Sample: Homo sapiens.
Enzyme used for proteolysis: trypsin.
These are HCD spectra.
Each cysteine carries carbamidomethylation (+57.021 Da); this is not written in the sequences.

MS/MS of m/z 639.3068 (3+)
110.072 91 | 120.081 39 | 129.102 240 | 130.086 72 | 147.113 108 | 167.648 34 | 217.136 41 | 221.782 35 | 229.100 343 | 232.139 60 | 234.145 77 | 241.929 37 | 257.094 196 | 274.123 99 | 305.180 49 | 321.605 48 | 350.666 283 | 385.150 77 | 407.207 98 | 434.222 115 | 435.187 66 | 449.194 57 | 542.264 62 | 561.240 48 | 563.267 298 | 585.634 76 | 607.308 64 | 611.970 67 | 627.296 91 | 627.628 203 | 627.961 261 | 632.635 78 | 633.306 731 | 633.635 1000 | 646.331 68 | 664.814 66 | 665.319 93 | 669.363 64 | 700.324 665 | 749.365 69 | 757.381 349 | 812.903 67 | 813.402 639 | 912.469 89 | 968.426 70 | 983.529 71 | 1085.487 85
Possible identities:
1. CLQ(+0.98)GKDETAVLHEEASK - probable, 95%
PTMs: deamidation on Q3
Chemical formula: C79H130N22O31S
Calculated mass: 1914.8993 Da
Mass error: -0.4 ppm
Intensity explained: 72%
Backbone bonds with an ion: 13 of 16
Organism: Homo sapiens
Stretches of unproven order: C1-L2, G4-K5, E7-T8
Fragment matches: 110.072 immonium H, 129.102 y1-H2O, 130.086 y1-NH3, 147.113 y1, 234.145 y2, 274.123 b2, 305.180 y3, 350.666 y6++, 385.150 b3-H2O, 407.207 y7++, 434.222 y4, 563.267 y5, 607.308 y11++, 633.306 p-H2O+++, 633.635 p-NH3+++, 664.814 y12++, 665.319 y12++ iso1, 700.324 y6, 757.381 y14++, 812.903 y15-H2O++, 813.402 y7, 912.469 y8, 983.529 y9, 1085.487 b10-H2O